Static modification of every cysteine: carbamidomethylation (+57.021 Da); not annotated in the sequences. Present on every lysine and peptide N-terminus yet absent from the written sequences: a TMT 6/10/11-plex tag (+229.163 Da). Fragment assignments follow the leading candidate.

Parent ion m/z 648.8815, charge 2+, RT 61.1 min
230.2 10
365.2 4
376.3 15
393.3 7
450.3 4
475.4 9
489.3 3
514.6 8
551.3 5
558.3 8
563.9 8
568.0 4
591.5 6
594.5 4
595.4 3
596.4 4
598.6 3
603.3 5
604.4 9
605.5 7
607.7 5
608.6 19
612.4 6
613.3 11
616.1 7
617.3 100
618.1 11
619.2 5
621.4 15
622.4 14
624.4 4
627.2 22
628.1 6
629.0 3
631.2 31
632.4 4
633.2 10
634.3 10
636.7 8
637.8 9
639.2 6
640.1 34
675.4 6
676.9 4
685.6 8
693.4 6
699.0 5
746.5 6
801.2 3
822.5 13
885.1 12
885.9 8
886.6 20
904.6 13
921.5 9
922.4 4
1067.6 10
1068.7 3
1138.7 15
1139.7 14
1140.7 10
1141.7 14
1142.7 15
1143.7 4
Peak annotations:
| m/z | ion |
|---|---|
| 365.2 | a1 |
| 376.3 | y1 |
| 393.3 | b1 |
| 450.3 | b2 |
| 475.4 | y2 |
| 551.3 | b3 |
| 604.4 | y3 |
| 622.4 | b4 |
| 640.1 | p-18^2+ |
| 693.4 | b5 |
| 746.5 | y5 |
| 822.5 | b6 |
| 886.6 | y7-18 |
| 904.6 | y7 |
| 921.5 | b7 |
| 922.4 | b7 M+1 |
Best hit: YGTAAEVK
Confidence: high
Other contenders: nothing close
Modified residues: only the fixed ones | Molecular formula: C53[13C]8H99N11[15N]2O17 | Monoisotopic mass: 1295.7491 Da | Intensity explained: 26% | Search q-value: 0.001 | Source protein: Matrilin-4 (Matn4, O89029) | Order taken from the database: none

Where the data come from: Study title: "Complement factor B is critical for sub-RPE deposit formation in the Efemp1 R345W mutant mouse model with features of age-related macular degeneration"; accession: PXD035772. The sample under study is from Mus musculus. Digested with trypsin. Instrument = Orbitrap Fusion Lumos; fragmentation = CID. The fragment scans are low resolution (about ±0.5 m/z).